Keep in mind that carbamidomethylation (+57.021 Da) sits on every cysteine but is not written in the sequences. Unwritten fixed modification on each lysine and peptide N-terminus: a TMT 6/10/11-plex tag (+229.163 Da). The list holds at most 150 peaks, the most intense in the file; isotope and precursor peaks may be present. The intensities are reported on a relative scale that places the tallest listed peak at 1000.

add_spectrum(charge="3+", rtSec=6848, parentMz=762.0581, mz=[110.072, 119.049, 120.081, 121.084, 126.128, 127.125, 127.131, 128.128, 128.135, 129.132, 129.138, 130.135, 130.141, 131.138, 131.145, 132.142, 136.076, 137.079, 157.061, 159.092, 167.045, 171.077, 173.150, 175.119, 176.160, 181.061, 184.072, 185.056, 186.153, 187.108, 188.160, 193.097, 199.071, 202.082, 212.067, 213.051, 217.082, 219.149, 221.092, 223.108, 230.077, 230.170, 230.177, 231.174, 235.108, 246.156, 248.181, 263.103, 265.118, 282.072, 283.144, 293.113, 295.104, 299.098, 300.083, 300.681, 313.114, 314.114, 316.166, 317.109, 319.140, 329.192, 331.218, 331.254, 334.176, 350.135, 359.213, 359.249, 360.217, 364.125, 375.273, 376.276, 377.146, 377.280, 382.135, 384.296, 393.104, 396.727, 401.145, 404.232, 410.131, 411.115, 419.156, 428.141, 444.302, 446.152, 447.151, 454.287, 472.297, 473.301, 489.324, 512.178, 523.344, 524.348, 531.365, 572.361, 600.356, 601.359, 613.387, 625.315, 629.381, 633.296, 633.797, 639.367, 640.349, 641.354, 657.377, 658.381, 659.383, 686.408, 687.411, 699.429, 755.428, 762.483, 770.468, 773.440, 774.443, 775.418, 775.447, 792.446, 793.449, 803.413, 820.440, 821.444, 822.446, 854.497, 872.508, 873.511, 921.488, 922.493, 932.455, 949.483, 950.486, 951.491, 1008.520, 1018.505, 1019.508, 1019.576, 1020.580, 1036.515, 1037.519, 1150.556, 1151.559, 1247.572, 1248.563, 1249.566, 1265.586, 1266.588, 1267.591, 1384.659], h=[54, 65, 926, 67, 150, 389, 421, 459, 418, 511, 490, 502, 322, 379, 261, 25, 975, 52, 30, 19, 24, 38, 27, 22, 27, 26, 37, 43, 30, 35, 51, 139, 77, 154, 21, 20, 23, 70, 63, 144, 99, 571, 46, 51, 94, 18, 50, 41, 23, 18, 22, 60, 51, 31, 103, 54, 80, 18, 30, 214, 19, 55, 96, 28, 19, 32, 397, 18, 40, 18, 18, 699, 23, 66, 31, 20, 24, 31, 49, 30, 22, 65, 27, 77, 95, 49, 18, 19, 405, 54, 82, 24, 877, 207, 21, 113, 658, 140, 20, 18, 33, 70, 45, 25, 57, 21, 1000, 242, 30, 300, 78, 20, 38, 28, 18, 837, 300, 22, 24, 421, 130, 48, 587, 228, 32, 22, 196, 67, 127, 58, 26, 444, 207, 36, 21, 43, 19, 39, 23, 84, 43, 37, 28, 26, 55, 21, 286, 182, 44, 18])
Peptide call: ELQGYESNDFVSYFK (confidence 0.99)
Mass error: +2.6 ppm | Bond coverage: 14 of 14 | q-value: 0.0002 | Protein match: Scinderin (SCIN, Q9Y6U3) | Taxon: Homo sapiens
What each peak is: y1 376.276, y2 523.344, y3 686.408, y4 773.440, y5 872.508, y6 1019.576, b1 359.213, b2 472.297, b3 600.356, b4 657.377, b5 820.440, b6 949.483, b7 1036.515, b8 1150.556, b9 1265.586, y1-NH3 359.249, y4-H2O 755.428, y5-H2O 854.497, b2-H2O 454.287, b4-H2O 639.367, b4-NH3 640.349, b5-NH3 803.413, b6-NH3 932.455, b7-H2O 1018.505, b9-H2O 1247.572, b9-NH3 1248.563, a1 331.218, a2 444.302, a3 572.361, a4 629.381, a5 792.446, a6 921.488, a7 1008.520, internal SN-H2O 184.072, internal VS 187.108, internal GY-CO 193.097, internal ES-H2O 199.071, internal SN 202.082, internal ES 217.082, internal GY 221.092, internal ND 230.077, internal DF-CO 235.108, internal DF 263.103, internal YE-CO 265.118, internal YE 293.113, internal SND-H2O 299.098, internal FVS-H2O 316.166, internal SND 317.109, internal FVS 334.176, internal GYE 350.135, internal NDF 377.146, internal ESND 446.152, immonium F 120.081, immonium Y 136.076, cleaved tag 230.170, reporter ion 126.128, reporter ion 127.125, reporter ion 127.131, reporter ion 128.128, reporter ion 128.135, reporter ion 129.132, reporter ion 129.138, reporter ion 130.135, reporter ion 130.141, reporter ion 131.138, reporter ion 131.145, immonium F M+1 121.084, reporter ion M+1 132.142, immonium Y M+1 137.079, cleaved tag M+1 231.174, b1 M+1 360.217, y1 M+1 377.280, internal ESND M+1 447.151, b2 M+1 473.301, y2 M+1 524.348, b3 M+1 601.359, b4-NH3 M+1 641.354, b4 M+1 658.381, b4 M+2 659.383, y3 M+1 687.411, y4 M+1 774.443, y4 M+2 775.447, a5 M+1 793.449, b5 M+1 821.444, b5 M+2 822.446, y5 M+1 873.511, a6 M+1 922.493, b6 M+1 950.486, b6 M+2 951.491, b7-H2O M+1 1019.508, y6 M+1 1020.580, b7 M+1 1037.519, b8 M+1 1151.559, b9-NH3 M+1 1249.566, b9 M+1 1266.588, b9 M+2 1267.591

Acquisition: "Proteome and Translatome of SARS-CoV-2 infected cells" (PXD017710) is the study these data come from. Organism(s): Homo sapiens. Experimental condition: run type: fraction series; material: cells; fraction: 5. Protein digestion was performed with trypsin. The spectra come from Q Exactive HF, and fragmentation was by HCD.